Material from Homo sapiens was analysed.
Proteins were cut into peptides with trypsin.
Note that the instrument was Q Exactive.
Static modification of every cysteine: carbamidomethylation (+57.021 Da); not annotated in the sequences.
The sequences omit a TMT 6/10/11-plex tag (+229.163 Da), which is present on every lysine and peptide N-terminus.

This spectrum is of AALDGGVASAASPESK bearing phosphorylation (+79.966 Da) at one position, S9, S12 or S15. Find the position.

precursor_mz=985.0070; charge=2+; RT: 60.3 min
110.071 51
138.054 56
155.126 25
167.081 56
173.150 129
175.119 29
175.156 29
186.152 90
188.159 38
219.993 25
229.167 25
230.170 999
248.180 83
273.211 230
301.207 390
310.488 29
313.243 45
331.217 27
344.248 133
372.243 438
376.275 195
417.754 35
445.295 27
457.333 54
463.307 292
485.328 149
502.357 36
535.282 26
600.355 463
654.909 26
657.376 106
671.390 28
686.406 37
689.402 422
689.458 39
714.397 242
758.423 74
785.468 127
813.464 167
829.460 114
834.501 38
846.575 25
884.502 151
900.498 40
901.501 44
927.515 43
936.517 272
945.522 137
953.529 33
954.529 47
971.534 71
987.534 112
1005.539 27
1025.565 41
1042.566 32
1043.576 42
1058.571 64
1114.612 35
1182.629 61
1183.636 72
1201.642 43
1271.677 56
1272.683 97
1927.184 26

AALDGGVASAAS[Phospho]PESK, modified at S12. Supporting ion data: b9 at 971.534 and b10 at 1042.566. Fit: S12, not S9. y2 at 463.307 and y4 at 689.402: consistent with S12, not with S15.

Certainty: high, 99%
Peaks accounted for: y1 at 376.275; y2 at 463.307; y4 at 689.402; b1 at 301.207; b2 at 372.243; b3 at 485.328; b4 at 600.355; b5 at 657.376; b6 at 714.397; b7 at 813.464; b8 at 884.502; b9 at 971.534; b10 at 1042.566; y2-H2O at 445.295; y4-H2O at 671.390; y5-H3PO4 at 758.423; y6-H3PO4 at 829.460; y7-H3PO4 at 900.498; y8-H3PO4 at 987.534; y9-H3PO4 at 1058.571; y12-H3PO4 at 1271.677; b9-H2O at 953.529; b12-H3PO4 at 1182.629; a1 at 273.211; a2 at 344.248; a3 at 457.333; a6 at 686.406; a7 at 785.468; tag ion at 230.170; y7-H3PO4 isotope at 901.501; b12-H3PO4 isotope at 1183.636